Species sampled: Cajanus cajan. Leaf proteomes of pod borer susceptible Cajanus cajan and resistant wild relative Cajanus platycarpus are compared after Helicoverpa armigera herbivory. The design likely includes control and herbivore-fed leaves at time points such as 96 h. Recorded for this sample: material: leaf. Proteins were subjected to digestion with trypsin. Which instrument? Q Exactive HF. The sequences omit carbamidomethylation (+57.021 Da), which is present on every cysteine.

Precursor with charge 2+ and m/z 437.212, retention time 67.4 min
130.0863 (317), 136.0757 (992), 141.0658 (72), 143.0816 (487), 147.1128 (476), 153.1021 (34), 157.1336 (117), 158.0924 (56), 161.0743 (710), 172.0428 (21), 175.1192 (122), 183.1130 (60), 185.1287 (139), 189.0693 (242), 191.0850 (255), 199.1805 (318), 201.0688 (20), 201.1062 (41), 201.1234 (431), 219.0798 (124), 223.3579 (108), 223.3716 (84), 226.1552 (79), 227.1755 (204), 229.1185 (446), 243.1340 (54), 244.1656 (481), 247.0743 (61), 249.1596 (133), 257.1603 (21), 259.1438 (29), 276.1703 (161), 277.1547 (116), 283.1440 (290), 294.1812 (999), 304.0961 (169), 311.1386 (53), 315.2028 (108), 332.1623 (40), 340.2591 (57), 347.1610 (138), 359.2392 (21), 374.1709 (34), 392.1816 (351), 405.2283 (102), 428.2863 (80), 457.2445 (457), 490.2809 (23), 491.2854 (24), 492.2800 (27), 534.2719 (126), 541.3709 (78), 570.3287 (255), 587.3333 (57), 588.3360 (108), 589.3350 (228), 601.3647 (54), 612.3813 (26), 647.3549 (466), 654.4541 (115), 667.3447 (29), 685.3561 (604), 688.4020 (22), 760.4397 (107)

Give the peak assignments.
147.11 [y1], 294.18 [y2], 457.24 [y3], 570.33 [y4], 685.36 [y5], 189.07 [b2], 304.10 [b3], 130.09 [y1-NH3], 276.17 [y2-H2O], 277.15 [y2-NH3], 667.34 [y5-H2O], 161.07 [a2], 201.12 [int DL-CO], 219.08 [int MD-CO], 229.12 [int DL], 247.07 [int MD], 283.14 [int YF-CO], 311.14 [int YF], 392.18 [int DLY], 136.08 [imm. Y]

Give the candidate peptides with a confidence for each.
GMDLYFK, almost certain
Probable second peptide in the scan: IIIEMVR [z=2] - 175.12 [y1], 227.18 [b2], 340.26 [b3], 405.23 [y3], 534.27 [y4], 647.35 [y5], 760.44 [y6]